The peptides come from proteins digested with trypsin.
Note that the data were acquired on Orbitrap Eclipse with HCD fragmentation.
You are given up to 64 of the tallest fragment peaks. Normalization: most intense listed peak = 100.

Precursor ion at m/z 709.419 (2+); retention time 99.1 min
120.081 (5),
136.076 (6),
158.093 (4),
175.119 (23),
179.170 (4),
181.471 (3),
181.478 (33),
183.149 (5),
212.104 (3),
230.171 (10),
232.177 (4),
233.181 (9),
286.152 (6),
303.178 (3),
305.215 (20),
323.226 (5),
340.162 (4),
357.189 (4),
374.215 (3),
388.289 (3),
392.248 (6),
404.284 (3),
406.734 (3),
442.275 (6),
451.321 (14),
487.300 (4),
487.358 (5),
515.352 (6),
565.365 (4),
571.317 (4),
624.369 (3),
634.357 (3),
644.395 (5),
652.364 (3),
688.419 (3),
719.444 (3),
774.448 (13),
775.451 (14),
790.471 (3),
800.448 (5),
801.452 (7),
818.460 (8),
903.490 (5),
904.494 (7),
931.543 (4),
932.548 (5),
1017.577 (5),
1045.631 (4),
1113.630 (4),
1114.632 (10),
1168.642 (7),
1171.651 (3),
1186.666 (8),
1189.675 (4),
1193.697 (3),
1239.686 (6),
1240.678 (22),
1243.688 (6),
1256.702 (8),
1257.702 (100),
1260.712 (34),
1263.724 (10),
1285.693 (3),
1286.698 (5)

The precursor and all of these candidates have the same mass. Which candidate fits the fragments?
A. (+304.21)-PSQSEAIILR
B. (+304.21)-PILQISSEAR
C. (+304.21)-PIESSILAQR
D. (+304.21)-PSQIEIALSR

It's C: (+304.21)-PIESSILAQR. Compare the matched b and y ions: 1 for A, 3 for B, 10 for C and 1 for D.

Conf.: 99%
Peaks accounted for: 175.119 y1+, 305.215 intact tag, 774.448 y7+, 818.460 b5+, 515.352 b2+, 286.152 y2-NH3+, 487.358 a2+, 644.395 b3+, 903.490 y8+, 800.448 b5-H2O+, 158.093 y1-NH3+, 487.300 y4+, 357.189 y3-NH3+, 931.543 b6+, 303.178 y2+, 374.215 y3+